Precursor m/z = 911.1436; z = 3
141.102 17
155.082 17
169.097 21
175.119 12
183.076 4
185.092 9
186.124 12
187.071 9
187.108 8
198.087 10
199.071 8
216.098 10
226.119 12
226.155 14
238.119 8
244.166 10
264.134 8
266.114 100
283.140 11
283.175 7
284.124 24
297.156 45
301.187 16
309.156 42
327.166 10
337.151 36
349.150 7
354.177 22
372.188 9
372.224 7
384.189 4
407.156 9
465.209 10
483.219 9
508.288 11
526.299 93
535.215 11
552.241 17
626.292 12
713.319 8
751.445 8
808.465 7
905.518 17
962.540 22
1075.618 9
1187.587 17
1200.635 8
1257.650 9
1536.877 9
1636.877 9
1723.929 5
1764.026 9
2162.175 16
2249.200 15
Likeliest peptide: EGPAQSPGEDARPGPPLLGPGPKPGAGPK
Conf.: firm, 99%
PTMs: none
Precursor error: +0.0 ppm
Backbone bonds with an ion: 15 of 28
Source protein: Procollagen C-endopeptidase enhancer (PCOLCE, F6WZ69)
Location: 316-344
Residues the ladder does not order: E1-G2, A4-Q5, P7-D10, A11-R12, P13-L17, P22-K23, P24-G25, P28-K29
Fragment annotation: int PA-CO (141.102), int GP (155.082), int PA (169.097), int SP (185.092), b2+ (187.071), int QS-H2O (198.087), int QS (216.098), int GPA (226.119), y2-H2O+ (226.155), y2+ (244.166), b3-H2O+ (266.114), int PGAG (283.140), y3-H2O+ (283.175), b3+ (284.124), int PAQ (297.156), y3+ (301.187), int GPGP (309.156), b4-H2O+ (337.151), int GPAQ (354.177), y4+ (372.224), int PAQS (384.189), b5-H2O+ (465.209), b5+ (483.219), int PKPGAG (508.288), y6+ (526.299), b6-H2O+ (552.241), int PGEDAR (626.292), y8+ (751.445), y9+ (808.465), y10+ (905.518), y11+ (962.540), y12+ (1075.618), y17+ (1536.877), y19+ (1764.026), y23+ (2162.175), y24+ (2249.200)

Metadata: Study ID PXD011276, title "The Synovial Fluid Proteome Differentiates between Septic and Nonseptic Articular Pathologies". Taxon: Equus caballus. Recorded for this sample: material: synovial fluid; health: healthy; collection: post mortem, abattoir; extract: ProteoMiner low-abundance protein enrichment, on-bead tryptic digest. Peptides were generated by digestion with trypsin. Measurements were performed with Q Exactive as the instrument.